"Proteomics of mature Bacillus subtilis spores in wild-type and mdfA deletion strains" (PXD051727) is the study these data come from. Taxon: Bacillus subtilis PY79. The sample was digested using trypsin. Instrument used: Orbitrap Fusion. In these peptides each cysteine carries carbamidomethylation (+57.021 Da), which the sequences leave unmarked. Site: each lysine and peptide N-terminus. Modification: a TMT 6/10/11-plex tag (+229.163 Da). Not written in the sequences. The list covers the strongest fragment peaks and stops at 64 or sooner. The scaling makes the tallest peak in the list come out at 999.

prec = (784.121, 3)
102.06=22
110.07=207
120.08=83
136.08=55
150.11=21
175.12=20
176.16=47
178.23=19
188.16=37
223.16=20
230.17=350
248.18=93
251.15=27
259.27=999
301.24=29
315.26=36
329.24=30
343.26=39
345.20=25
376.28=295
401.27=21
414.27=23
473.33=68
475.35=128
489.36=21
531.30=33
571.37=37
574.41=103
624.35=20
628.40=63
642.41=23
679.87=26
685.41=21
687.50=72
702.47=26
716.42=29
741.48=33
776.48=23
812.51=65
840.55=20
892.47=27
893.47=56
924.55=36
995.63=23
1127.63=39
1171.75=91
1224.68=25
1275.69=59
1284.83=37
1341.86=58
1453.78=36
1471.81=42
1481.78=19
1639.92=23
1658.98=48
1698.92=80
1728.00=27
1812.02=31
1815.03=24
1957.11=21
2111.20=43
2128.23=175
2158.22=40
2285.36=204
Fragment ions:
immonium E: 102.06
tag ion: 230.17
a1: 301.24
b1: 329.24
y1: 376.28
y2: 475.35
b3: 531.30
y4: 702.47
b7: 1275.69
b9-CH4SO: 1471.81
b12-CH4SO: 1812.02
Peptide call: VSDEEKEM(ox)LLNLVK
Est. probability: 90%
Chemical formula: C95[13C]12H183N20[15N]3O32S
Share of listed intensity explained: 23%
Source protein: Spore coat protein W (cotW, Q08310)
Species: Bacillus subtilis